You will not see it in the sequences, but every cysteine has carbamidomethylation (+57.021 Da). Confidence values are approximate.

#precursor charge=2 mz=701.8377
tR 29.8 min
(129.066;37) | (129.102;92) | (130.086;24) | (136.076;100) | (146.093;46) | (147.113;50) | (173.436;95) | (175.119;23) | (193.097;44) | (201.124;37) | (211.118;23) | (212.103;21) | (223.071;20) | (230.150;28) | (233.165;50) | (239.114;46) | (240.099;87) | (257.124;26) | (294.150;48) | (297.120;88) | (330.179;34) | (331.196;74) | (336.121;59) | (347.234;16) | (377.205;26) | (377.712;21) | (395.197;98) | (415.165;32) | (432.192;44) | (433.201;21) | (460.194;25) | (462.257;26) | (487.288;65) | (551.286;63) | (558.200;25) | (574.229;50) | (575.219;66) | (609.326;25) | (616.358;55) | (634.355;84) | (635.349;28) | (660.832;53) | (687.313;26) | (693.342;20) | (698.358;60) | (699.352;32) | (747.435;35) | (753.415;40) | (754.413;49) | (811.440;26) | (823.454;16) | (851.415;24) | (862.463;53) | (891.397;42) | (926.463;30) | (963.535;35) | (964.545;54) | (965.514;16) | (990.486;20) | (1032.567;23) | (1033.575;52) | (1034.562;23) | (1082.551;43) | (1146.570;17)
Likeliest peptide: QQGYDIFGVTM[Oxidation]K (99%)
Molecular formula: C62H95N15O20S
Calculated monoisotopic mass: 1401.6599 Da
Mass error: +0.7 ppm
Explained intensity: 54%
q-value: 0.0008
Order not fixed by the main ion series: G3-Y4, G8-V9
Fragment assignments:
129.102,y1-H2O+
130.086,y1-NH3+
136.076,imm. Y
147.113,y1+
230.150,y2-CH4SO+
239.114,b2-H2O+
240.099,b2-NH3+
257.124,b2+
294.150,y2+
297.120,b3-NH3+
331.196,y3-CH4SO+
336.121,internal GYD
395.197,y3+
487.288,y5-CH4SO+
551.286,y5+
574.229,b5-H2O+
575.219,b5-NH3+
634.355,y6-CH4SO+
687.313,b6-H2O+
698.358,y6+
811.440,y7+
862.463,y8-CH4SO+
891.397,b8-H2O+
926.463,y8+
990.486,b9-H2O+
1082.551,y10-CH4SO+
1146.570,y10+

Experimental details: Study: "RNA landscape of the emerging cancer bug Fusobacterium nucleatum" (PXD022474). Taxonomy: Fusobacterium nucleatum subsp. nucleatum ATCC 23726. Conditions of this sample: strain: ATCC 23726. Proteolytic enzyme: trypsin. MS instrument: Orbitrap Fusion | fragmentation: HCD.